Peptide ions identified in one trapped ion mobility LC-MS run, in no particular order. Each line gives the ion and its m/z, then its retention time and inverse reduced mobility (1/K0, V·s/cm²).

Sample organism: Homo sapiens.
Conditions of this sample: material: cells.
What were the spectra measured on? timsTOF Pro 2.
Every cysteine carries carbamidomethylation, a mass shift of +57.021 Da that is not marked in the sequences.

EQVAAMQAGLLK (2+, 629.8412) RT 65.9 min; 1/K0 = 0.902
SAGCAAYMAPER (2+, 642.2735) RT 42.4 min; 1/K0 = 0.902
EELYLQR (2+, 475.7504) RT 48.2 min; 1/K0 = 0.798
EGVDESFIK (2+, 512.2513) RT 57.7 min; 1/K0 = 0.817
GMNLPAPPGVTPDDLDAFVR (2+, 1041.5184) RT 103.9 min; 1/K0 = 1.174
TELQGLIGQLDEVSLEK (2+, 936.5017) RT 103.7 min; 1/K0 = 1.119
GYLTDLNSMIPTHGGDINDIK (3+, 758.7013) RT 94.6 min; 1/K0 = 0.893
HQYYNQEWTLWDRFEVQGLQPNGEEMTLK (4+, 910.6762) RT 101.9 min; 1/K0 = 1.019
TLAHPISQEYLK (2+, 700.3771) RT 53.3 min; 1/K0 = 0.984
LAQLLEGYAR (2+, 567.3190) RT 69.5 min; 1/K0 = 0.878
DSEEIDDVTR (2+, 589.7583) RT 46.9 min; 1/K0 = 0.861
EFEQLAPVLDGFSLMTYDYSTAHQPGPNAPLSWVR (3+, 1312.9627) RT 114.5 min; 1/K0 = 1.153
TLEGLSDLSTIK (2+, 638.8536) RT 81.2 min; 1/K0 = 0.911
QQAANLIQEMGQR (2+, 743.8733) RT 67.1 min; 1/K0 = 0.969
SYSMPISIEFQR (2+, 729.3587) RT 90.0 min; 1/K0 = 0.979
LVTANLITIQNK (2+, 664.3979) RT 73.6 min; 1/K0 = 0.956
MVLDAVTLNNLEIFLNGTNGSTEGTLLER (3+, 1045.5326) RT 115.3 min; 1/K0 = 1.075
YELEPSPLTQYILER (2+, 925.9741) RT 100.9 min; 1/K0 = 1.107
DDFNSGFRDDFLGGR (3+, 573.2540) RT 85.3 min; 1/K0 = 0.791
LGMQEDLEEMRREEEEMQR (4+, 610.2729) RT 82.5 min; 1/K0 = 0.811
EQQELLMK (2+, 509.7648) RT 45.7 min; 1/K0 = 0.850
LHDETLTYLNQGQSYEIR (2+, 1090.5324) RT 76.3 min; 1/K0 = 1.165
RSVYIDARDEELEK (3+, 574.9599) RT 47.6 min; 1/K0 = 0.858
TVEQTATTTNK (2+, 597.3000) RT 12.0 min; 1/K0 = 0.863
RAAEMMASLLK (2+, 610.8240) RT 65.0 min; 1/K0 = 0.905
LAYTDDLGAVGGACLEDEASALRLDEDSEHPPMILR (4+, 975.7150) RT 104.0 min; 1/K0 = 1.063
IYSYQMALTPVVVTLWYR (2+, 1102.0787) RT 113.2 min; 1/K0 = 1.219
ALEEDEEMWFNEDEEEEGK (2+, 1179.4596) RT 89.9 min; 1/K0 = 1.183
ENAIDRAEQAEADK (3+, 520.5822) RT 47.7 min; 1/K0 = 0.786
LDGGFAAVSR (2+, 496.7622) RT 51.8 min; 1/K0 = 0.815
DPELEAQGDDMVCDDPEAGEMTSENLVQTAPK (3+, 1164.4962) RT 92.4 min; 1/K0 = 1.082
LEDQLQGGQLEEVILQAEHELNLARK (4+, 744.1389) RT 108.8 min; 1/K0 = 0.902
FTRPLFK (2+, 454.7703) RT 44.1 min; 1/K0 = 0.816
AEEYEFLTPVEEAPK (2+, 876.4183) RT 87.1 min; 1/K0 = 1.063
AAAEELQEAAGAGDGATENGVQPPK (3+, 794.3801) RT 66.9 min; 1/K0 = 1.041
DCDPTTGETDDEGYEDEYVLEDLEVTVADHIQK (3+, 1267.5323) RT 111.4 min; 1/K0 = 1.089
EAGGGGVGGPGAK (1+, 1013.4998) RT 11.6 min; 1/K0 = 1.394
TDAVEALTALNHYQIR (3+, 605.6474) RT 89.5 min; 1/K0 = 0.885
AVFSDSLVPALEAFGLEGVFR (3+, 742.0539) RT 118.5 min; 1/K0 = 1.009
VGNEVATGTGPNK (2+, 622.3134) RT 17.2 min; 1/K0 = 0.883
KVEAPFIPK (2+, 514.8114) RT 51.4 min; 1/K0 = 0.822
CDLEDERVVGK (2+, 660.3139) RT 42.6 min; 1/K0 = 0.931
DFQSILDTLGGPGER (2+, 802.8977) RT 103.4 min; 1/K0 = 0.986
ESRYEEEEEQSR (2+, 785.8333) RT 13.9 min; 1/K0 = 0.972